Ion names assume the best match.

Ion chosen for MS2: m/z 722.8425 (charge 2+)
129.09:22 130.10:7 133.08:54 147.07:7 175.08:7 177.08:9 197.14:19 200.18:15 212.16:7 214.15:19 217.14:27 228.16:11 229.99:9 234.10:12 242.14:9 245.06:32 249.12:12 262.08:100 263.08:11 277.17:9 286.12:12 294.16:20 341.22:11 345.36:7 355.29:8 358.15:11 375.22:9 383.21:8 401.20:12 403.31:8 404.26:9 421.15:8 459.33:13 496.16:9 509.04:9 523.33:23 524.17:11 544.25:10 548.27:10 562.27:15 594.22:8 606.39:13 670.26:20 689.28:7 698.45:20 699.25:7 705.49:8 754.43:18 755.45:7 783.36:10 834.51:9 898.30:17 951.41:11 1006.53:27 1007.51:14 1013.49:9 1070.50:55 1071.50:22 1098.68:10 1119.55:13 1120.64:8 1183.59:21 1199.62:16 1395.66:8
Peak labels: 147.07 y1, 294.16 y2, 523.33 y4, 670.26 y5, 783.36 y6, 898.30 y7, 1013.49 y8, 1070.50 y9, 1183.59 y10, 262.08 b2, 375.22 b3, 129.09 y1-H2O, 277.17 y2-NH3, 245.06 b2-NH3, 358.15 b3-NH3, 1006.53 b9-NH3, 234.10 a2, 404.26 a4, 1007.51 b9-NH3 isotope, 1071.50 y9 isotope
Proposed sequence: FNIGDDLFTQM[Oxidation]K - 0.99
Elemental formula: C64H97N15O21S
Monoisotopic mass: 1443.6704 Da
Precursor mass error: +0.0 ppm
Bonds covered: 9 of 11
Protein: Glucanase (Ccel_0732, B8I7V4)
Protein positions: 305-316
Precursor neutral mass: 1443.670 Da

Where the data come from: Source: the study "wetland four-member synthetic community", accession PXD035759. Digestion: trypsin. Fragmentation was carried out by HCD, with LTQ Orbitrap Elite as the instrument. Low-resolution MS/MS; allow 0.5 m/z on fragment masses.